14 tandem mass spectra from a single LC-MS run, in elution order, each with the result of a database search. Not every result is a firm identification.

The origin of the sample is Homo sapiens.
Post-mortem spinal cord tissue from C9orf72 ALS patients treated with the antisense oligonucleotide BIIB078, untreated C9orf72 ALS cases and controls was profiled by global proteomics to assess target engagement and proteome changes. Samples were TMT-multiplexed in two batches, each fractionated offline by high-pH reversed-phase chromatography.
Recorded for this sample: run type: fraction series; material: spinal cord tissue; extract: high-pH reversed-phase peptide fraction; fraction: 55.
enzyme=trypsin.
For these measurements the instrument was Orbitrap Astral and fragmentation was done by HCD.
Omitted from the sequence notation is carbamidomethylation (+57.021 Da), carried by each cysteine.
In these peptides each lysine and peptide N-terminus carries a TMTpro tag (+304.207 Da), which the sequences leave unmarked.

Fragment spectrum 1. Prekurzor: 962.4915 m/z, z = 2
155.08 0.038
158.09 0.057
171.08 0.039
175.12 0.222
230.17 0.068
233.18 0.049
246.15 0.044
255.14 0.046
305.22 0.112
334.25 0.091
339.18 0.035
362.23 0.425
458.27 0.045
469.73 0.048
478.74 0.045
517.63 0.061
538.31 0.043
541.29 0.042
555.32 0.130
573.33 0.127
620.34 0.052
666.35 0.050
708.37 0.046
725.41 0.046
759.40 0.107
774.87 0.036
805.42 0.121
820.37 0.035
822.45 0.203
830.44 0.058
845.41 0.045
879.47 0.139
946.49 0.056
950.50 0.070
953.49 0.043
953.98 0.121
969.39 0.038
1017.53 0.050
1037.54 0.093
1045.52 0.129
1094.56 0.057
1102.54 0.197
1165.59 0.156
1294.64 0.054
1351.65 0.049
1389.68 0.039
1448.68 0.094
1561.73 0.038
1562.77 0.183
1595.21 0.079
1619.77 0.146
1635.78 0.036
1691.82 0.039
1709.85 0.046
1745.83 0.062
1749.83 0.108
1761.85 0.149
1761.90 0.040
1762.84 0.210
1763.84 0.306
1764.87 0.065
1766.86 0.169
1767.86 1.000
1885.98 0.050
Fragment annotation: {"175.12": "y1 +R", "458.27": "y4 +P[Oxidation]GL", "555.32": "y5 +P", "725.41": "y7 +P[Oxidation]G", "822.45": "y8 +P", "879.47": "y9 +G", "950.50": "y10 +A", "1037.54": "y11 +S", "1094.56": "y12 +G", "1165.59": "y13 +A", "1294.64": "y14 +E", "1351.65": "y15 +G", "1562.77": "y17 +PN", "362.23": "b1 +G", "573.33": "b3 +PN", "759.40": "b5 +GE", "830.44": "b6 +A", "1045.52": "b9 +GSA", "1102.54": "b10 +G", "158.09": "y1-NH3", "708.37": "y7-NH3", "805.42": "y8-NH3", "1448.68": "b14-H2O", "1561.73": "b15-H2O", "1619.77": "b16-NH3", "334.25": "a1", "1017.53": "a9", "953.49": "precursor-H2O^2", "953.98": "precursor-NH3^2", "155.08": "int. GP", "171.08": "int. P[Oxidation]G"}
Match: GPNGEAGSAGPP[Oxidation]GPP[Oxidation]GLR - 70%
Observed mass: 1922.968 Da

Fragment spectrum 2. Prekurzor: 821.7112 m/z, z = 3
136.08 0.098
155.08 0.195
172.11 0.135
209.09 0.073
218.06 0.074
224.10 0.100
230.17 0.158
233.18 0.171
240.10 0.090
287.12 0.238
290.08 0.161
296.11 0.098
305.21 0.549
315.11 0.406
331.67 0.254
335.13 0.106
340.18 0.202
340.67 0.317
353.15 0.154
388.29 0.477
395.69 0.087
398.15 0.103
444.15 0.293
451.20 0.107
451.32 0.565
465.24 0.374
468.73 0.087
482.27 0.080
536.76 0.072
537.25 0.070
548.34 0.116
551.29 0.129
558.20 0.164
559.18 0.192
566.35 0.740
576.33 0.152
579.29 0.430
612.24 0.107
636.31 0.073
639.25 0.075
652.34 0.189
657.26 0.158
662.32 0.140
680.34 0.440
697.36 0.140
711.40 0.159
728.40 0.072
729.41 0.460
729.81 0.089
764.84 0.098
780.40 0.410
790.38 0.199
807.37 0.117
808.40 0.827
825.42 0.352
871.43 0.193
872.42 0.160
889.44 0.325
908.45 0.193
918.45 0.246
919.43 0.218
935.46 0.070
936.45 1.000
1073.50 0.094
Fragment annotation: no assignments
Match: unknown
Observed mass: 2462.112 Da

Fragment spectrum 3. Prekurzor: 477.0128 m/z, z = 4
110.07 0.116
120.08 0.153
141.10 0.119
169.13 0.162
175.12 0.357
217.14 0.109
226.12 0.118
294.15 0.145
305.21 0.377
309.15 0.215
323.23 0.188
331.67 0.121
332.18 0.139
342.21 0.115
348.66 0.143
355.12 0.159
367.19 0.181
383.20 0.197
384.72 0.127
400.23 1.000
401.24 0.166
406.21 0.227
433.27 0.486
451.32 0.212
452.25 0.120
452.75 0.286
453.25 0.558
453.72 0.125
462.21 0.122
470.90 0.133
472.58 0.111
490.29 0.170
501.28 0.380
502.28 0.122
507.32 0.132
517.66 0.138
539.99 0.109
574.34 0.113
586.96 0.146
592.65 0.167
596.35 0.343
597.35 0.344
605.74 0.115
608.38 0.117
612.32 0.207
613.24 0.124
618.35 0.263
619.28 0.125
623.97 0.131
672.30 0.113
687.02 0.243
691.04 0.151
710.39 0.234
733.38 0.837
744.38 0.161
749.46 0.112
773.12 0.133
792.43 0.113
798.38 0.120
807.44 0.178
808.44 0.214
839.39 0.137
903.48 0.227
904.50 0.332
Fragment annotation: {"175.12": "y1 +R", "400.23": "y3 +PQ", "596.35": "y5 +PV", "710.39": "y6 +N", "807.44": "y7 +P", "904.50": "y8 +P", "452.75": "y8^2", "433.27": "b1 +Q", "490.29": "b2 +G", "618.35": "b3 +Q", "733.38": "b4 +D", "903.48": "b6 +VA", "383.20": "y3-NH3", "309.15": "int. PPN", "406.21": "int. PPPN", "305.21": "whole tag", "453.25": "y8^2 isotope", "597.35": "y5 isotope", "808.44": "y7 isotope"}
Match: QGQDVAPPPNPVPQR with an M+1 precursor - 99%
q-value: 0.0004; Organism: Homo sapiens; Observed mass: 1904.022 Da (M+1 peak)

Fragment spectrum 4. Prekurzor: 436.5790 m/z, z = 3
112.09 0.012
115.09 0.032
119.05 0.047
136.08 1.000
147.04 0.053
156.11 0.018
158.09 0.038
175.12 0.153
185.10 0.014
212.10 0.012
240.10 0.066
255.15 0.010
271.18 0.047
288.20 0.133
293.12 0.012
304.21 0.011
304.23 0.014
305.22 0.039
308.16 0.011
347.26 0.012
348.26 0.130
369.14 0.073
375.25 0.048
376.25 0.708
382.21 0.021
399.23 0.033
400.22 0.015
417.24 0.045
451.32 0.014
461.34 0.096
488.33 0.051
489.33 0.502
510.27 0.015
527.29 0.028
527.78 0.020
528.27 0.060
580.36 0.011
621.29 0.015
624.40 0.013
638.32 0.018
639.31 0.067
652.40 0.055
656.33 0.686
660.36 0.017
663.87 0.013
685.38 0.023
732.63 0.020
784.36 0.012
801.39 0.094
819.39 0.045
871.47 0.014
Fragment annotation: {"175.12": "y1 +R", "288.20": "y2 +I", "417.24": "y3 +E", "656.33": "y5 +E[Dehydrated]Q", "819.39": "y6 +Y", "376.25": "b1 +A", "489.33": "b2 +L", "652.40": "b3 +Y", "158.09": "y1-NH3", "271.18": "y2-NH3", "399.23": "y3-H2O", "400.22": "y3-NH3", "527.29": "y4-H2O", "528.27": "y4-NH3", "638.32": "y5-H2O", "639.31": "y5-NH3", "801.39": "y6-H2O", "348.26": "a1", "461.34": "a2", "624.40": "a3", "212.10": "int. E[Dehydrated]Q-CO", "240.10": "int. E[Dehydrated]Q", "369.14": "int. E[Dehydrated]QE", "112.09": "Imm-R-NH3", "136.08": "Imm-Y", "305.22": "whole tag"}
Match: ALYE[Dehydrated]QEIR - 80%; alternatively ALYEQE[Dehydrated]IR - 10%
The doubt is over which residue is modified.
Organism: Homo sapiens; Observed mass: 1306.715 Da

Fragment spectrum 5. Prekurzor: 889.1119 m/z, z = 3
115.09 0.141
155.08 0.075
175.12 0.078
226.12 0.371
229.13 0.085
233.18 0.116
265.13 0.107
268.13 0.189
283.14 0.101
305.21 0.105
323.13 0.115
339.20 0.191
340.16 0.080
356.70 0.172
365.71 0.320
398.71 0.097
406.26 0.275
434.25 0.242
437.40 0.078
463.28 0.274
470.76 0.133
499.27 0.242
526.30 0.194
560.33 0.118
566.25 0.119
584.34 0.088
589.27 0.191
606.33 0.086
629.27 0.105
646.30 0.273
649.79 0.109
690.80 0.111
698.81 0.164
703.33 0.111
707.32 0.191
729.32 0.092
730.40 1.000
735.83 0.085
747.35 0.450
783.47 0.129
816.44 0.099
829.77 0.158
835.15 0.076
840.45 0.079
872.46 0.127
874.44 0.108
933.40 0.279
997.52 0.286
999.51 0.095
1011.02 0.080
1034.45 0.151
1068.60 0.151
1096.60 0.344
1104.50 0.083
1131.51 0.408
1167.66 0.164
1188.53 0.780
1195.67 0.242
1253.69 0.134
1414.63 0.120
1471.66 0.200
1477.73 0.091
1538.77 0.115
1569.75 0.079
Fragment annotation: {"175.12": "y1 +R", "589.27": "y5", "646.30": "y6 +G", "747.35": "y7 +T", "933.40": "y9 +GE", "1034.45": "y10 +T", "1131.51": "y11 +P", "566.25": "y11^2", "1188.53": "y12 +G", "707.32": "y14^2 +PQ", "735.83": "y15^2 +G", "1569.75": "y16 +V", "406.26": "b1 +T", "463.28": "b2 +G", "560.33": "b3 +P", "730.40": "b5 +P[Oxidation]G", "997.52": "b8 +PP[Oxidation]G", "1096.60": "b9 +V", "1195.67": "b10 +V", "629.27": "y6-NH3", "649.79": "y13-H2O^2", "698.81": "y14-NH3^2", "1068.60": "a9", "1167.66": "a10", "155.08": "int. GP", "226.12": "int. PQ", "268.13": "int. GPP[Oxidation]", "283.14": "int. GPQ", "340.16": "int. GPQG", "305.21": "whole tag"}
Match: TGPP[Oxidation]GPP[Oxidation]GVVGPQGPTGETGPMGER - 70%
Observed mass: 2664.314 Da

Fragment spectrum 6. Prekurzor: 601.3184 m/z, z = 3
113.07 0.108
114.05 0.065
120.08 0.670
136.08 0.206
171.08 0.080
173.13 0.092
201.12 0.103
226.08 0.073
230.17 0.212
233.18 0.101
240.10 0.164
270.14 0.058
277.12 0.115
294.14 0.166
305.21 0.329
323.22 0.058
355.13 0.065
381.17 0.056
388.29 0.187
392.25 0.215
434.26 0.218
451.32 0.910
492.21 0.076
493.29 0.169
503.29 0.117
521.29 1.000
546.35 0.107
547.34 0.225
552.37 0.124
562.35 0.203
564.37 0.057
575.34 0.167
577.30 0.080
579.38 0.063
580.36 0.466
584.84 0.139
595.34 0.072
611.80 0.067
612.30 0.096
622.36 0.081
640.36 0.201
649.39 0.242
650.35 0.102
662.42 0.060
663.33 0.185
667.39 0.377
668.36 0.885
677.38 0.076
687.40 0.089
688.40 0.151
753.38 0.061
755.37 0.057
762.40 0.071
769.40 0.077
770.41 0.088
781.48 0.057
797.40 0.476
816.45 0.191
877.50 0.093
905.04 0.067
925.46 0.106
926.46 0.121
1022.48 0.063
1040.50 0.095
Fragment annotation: {"451.32": "y1 +K", "580.36": "y2 +E", "667.39": "y3 +S", "877.50": "y5 +N[Ammonia-loss]L", "503.29": "y6^2 +Q", "392.25": "b1 +S", "521.29": "b2 +E", "668.36": "b3 +F", "797.40": "b4 +E", "925.46": "b5 +Q", "1022.48": "b6 +N[Ammonia-loss]", "562.35": "y2-H2O", "649.39": "y3-H2O", "650.35": "b3-H2O", "493.29": "a2", "640.36": "a3", "769.40": "a4", "173.13": "int. LS-CO", "201.12": "int. LS", "226.08": "int. QN[Ammonia-loss]", "277.12": "int. EF", "355.13": "int. EQN[Ammonia-loss]", "120.08": "Imm-F", "305.21": "whole tag", "926.46": "b5 isotope"}
Match: SEFEQN[Ammonia-loss]LSEK - 75%
Observed mass: 1800.933 Da

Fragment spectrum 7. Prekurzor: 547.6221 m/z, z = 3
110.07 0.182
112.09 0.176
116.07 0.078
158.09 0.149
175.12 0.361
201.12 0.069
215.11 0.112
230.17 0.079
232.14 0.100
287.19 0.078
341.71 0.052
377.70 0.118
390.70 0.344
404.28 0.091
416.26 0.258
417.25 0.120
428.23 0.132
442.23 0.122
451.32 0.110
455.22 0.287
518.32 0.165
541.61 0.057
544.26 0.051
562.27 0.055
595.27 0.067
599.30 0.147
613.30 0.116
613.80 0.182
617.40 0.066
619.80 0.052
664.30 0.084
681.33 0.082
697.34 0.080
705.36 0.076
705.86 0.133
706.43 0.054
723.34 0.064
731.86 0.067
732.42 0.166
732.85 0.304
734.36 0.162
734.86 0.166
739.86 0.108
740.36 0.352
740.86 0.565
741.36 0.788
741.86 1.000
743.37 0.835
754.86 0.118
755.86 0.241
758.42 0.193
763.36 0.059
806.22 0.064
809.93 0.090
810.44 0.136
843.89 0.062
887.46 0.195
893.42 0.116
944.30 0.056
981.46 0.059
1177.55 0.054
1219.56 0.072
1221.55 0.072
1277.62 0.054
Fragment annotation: {"175.12": "y1 +R", "232.14": "y2 +G", "416.26": "y4 +AL", "681.33": "y7 +GGE[Cation:Na]", "390.70": "y8^2 +V", "455.22": "y9^2 +E", "562.27": "y11^2 +VD", "404.28": "b1 +V", "518.32": "b2 +N", "617.40": "b3 +V", "732.42": "b4 +D", "158.09": "y1-NH3", "215.11": "y2-NH3", "664.30": "y7-NH3", "763.36": "y8-NH3", "1219.56": "y12-H2O", "541.61": "precursor-H2O^3", "112.09": "Imm-R-NH3"}
Match: VNVDEVGGEALGR + a sodium ion in place of a proton (+21.982 Da) (site open) - 90%
Organism: Homo sapiens; Observed mass: 1639.844 Da

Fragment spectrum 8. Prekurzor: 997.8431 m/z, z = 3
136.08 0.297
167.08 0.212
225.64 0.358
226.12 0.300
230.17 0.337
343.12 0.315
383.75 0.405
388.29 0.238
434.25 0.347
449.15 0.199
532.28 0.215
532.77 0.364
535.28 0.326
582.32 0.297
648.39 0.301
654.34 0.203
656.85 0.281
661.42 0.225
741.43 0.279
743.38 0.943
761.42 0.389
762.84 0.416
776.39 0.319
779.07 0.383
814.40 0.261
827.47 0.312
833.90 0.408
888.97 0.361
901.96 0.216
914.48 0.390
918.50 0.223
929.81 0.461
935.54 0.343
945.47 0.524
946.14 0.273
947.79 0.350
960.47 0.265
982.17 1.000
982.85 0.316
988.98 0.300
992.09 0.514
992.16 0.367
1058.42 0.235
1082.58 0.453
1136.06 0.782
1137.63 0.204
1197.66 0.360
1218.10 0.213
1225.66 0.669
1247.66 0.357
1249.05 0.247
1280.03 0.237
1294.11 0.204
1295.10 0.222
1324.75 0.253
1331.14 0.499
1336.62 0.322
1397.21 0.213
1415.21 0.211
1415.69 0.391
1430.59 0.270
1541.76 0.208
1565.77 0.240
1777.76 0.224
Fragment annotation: {"918.50": "y7", "945.47": "b13^2", "988.98": "b14^2 +S", "992.16": "precursor-NH3^3"}
Match: GIQPQQFEDQRVHSPPRFTNQR + a sodium ion in place of a proton (+21.982 Da) (site open) - 40%; alternatively VNQDMCMKVPDDPEHLAARR with an M+1 precursor - 20%
The fragments do not clearly separate these candidates.
Observed mass: 2990.507 Da

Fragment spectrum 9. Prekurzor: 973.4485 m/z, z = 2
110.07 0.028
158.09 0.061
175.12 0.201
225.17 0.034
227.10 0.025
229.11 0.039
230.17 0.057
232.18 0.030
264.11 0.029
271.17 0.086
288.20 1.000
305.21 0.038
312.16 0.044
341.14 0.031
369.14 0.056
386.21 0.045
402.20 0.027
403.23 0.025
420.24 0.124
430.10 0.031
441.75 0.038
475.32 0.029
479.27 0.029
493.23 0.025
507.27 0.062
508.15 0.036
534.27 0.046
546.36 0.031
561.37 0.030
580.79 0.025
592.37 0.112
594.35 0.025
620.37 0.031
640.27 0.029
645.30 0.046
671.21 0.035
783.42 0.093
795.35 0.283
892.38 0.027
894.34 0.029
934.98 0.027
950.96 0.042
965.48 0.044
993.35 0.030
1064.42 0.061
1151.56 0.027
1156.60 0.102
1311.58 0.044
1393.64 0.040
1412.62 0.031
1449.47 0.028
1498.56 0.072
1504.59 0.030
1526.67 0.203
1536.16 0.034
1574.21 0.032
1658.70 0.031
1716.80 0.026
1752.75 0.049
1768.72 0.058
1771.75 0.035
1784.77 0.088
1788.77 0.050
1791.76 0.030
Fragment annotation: {"175.12": "y1 +R", "288.20": "y2 +I", "403.23": "y3 +D", "534.27": "y4 +M", "795.35": "y6 +CT", "1064.42": "y9 +DGD[Dehydrated]", "1526.67": "y13", "420.24": "b1 +D", "507.27": "b2 +S", "620.37": "b3 +L", "783.42": "b4 +Y", "1151.56": "b8", "1311.58": "b9 +C", "1412.62": "b10 +T", "1658.70": "b12 +MD", "158.09": "y1-NH3", "271.17": "y2-NH3", "386.21": "y3-NH3", "479.27": "a2", "592.37": "a3", "369.14": "int. VDGD[Dehydrated]", "430.10": "int. DGD[Dehydrated]C", "508.15": "int. CTMD", "305.21": "whole tag"}
Match: DSLYVDGD[Dehydrated]CTMDIR - 45%; alternatively DSLYVD[Dehydrated]GDCTMDIR - 45%
The doubt is over which residue is modified.
Organism: Homo sapiens; Observed mass: 1944.882 Da

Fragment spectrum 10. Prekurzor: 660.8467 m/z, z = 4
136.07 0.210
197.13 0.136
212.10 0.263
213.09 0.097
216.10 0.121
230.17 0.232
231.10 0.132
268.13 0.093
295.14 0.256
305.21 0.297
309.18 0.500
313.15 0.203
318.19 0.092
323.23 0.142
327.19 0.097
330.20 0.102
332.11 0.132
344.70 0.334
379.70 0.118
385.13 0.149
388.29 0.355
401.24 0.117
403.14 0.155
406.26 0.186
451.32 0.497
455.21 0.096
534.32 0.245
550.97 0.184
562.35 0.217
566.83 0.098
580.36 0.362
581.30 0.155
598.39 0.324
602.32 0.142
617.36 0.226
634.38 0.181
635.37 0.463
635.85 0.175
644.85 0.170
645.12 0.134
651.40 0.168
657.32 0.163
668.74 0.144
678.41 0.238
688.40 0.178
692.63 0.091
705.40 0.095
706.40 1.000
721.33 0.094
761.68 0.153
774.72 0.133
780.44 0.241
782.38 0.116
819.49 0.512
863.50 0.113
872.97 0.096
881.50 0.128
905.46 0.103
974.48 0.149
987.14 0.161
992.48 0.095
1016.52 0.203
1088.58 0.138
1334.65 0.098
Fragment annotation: no assignments
Match: no reliable match
Observed mass: 2639.358 Da

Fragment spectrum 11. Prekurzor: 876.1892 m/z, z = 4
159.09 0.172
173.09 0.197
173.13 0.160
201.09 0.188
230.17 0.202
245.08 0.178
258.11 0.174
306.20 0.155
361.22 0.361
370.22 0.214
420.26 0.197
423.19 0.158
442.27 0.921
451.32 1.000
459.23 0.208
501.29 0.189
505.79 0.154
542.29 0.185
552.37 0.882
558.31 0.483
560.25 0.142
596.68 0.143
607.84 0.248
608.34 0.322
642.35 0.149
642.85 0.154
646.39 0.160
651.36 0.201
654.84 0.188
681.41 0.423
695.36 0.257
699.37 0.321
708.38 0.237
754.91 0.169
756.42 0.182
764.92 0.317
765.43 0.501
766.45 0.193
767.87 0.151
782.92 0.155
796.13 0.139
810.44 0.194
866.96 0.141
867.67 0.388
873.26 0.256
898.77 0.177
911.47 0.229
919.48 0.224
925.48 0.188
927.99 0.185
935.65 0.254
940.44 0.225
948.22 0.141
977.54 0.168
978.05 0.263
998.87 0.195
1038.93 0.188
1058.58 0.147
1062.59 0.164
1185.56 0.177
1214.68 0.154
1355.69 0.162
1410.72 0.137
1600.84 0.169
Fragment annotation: {"451.32": "y1 +K", "552.37": "y2 +T", "681.41": "y3 +E", "810.44": "y4 +E", "925.48": "y5 +D", "1185.56": "y7 +EM", "442.27": "b1 +H", "370.22": "b4^2 +PVT", "501.29": "b6^2 +VY", "558.31": "b7^2 +N", "1214.68": "b8 +V", "607.84": "b8^2", "651.36": "b9^2 +S", "708.38": "b10^2 +N", "764.92": "b11^2 +L", "361.22": "b4-H2O^2", "642.35": "b9-H2O^2", "642.85": "b9-NH3^2", "699.37": "b10-H2O^2", "756.42": "b11-NH3^2", "927.99": "b14-H2O^2", "173.09": "int. EA-CO", "201.09": "int. EA", "245.08": "int. DE", "258.11": "int. QE", "608.34": "b8^2 isotope", "765.43": "b11^2 isotope"}
Match: HPVTVYNVSNLQESLEAEEMDEETK with an M+2 precursor - 99%
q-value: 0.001; Organism: Homo sapiens; Observed mass: 3500.728 Da (M+2 peak)

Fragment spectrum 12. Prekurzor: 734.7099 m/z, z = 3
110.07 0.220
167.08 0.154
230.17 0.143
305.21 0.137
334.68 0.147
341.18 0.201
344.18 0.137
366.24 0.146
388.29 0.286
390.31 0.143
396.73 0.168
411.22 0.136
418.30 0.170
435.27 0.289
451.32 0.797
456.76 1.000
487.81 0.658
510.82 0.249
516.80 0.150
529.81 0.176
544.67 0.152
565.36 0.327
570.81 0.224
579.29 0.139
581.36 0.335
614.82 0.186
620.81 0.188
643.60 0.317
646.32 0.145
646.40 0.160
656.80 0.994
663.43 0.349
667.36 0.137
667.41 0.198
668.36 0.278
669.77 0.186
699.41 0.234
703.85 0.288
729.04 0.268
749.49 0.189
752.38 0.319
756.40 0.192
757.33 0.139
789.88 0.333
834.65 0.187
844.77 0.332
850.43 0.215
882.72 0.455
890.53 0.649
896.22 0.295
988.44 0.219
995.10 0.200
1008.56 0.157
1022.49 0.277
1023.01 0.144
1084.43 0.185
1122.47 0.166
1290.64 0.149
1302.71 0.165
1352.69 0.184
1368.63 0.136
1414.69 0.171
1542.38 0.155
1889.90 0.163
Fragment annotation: {"451.32": "y1 +K", "565.36": "y2 +N", "456.76": "y5^2 +PD[Cation:Na]I", "570.81": "y7^2 +LD", "1352.69": "y9 +PD", "418.30": "b1 +L", "850.43": "b5", "1290.64": "b9", "789.88": "y11-H2O^2", "390.31": "a1", "729.04": "precursor-NH3^3", "305.21": "whole tag"}
Match: LMGDEPDLDPDINK and a sodium ion in place of a proton (+21.982 Da), position not fixed by the fragments - 40%
Observed mass: 2201.108 Da

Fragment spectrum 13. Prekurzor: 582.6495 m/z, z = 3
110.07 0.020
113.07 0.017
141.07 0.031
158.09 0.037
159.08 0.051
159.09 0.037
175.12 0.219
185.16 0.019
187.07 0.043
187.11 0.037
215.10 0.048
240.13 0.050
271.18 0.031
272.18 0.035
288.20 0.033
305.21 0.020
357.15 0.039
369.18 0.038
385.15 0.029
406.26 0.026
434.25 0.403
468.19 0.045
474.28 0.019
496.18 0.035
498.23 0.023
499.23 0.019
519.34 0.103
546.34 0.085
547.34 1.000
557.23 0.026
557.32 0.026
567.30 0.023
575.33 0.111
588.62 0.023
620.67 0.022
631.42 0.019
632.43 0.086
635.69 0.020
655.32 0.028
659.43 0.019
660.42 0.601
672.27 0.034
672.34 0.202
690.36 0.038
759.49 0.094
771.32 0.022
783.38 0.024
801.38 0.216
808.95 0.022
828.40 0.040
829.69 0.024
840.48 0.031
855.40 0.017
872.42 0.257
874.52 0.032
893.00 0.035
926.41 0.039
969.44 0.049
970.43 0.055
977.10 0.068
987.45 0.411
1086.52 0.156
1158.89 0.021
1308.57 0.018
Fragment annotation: {"175.12": "y1 +R", "288.20": "y2 +I", "474.28": "y3 +W", "575.33": "y4 +T", "672.34": "y5 +D[Dehydrated]", "801.38": "y6 +E", "872.42": "y7 +A", "987.45": "y8 +D", "1086.52": "y9 +V", "434.25": "b1 +E", "547.34": "b2 +L", "660.42": "b3 +I", "759.49": "b4 +V", "874.52": "b5 +D", "158.09": "y1-NH3", "271.18": "y2-NH3", "557.32": "y4-H2O", "655.32": "y5-NH3", "783.38": "y6-H2O", "855.40": "y7-NH3", "969.44": "y8-H2O", "970.43": "y8-NH3", "406.26": "a1", "519.34": "a2", "632.43": "a3", "159.08": "int. DA-CO", "187.07": "int. DA", "187.11": "int. VD-CO", "215.10": "int. VD", "385.15": "int. D[Dehydrated]TW", "498.23": "int. D[Dehydrated]TWI", "159.09": "Imm-W", "305.21": "whole tag"}
Match: ELIVDAED[Dehydrated]TWIR - 80%; alternatively ELIVDAEDT[Dehydrated]WIR - 5%
The doubt is over which residue is modified.
Organism: Homo sapiens; Observed mass: 1744.927 Da

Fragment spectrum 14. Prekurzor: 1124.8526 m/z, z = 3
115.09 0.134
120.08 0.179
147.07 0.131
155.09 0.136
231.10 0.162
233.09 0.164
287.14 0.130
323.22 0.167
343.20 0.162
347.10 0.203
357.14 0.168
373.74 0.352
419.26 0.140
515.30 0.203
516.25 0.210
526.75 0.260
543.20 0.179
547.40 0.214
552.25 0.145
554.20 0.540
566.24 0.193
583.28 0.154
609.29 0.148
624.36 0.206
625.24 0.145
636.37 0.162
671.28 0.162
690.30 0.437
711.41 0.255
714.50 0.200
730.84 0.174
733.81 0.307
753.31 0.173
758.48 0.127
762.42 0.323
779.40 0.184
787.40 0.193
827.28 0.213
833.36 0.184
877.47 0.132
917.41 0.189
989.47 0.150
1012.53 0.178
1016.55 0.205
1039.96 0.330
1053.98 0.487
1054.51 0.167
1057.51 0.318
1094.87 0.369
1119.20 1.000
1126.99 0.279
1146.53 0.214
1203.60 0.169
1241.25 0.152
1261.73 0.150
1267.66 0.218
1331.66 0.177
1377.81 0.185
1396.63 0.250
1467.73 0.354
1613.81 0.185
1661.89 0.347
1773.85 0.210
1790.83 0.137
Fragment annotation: {"989.47": "y8", "1203.60": "y10 +TL", "1331.66": "y11 +Q", "1790.83": "y15", "287.14": "y2-NH3", "624.36": "y5-H2O", "1613.81": "y14-NH3", "1773.85": "y15-NH3"}
Match: MTTDSDPSQQWCADLQTLDTMQPIER with an M+1 precursor - 60%
Observed mass: 3371.536 Da (M+1 peak)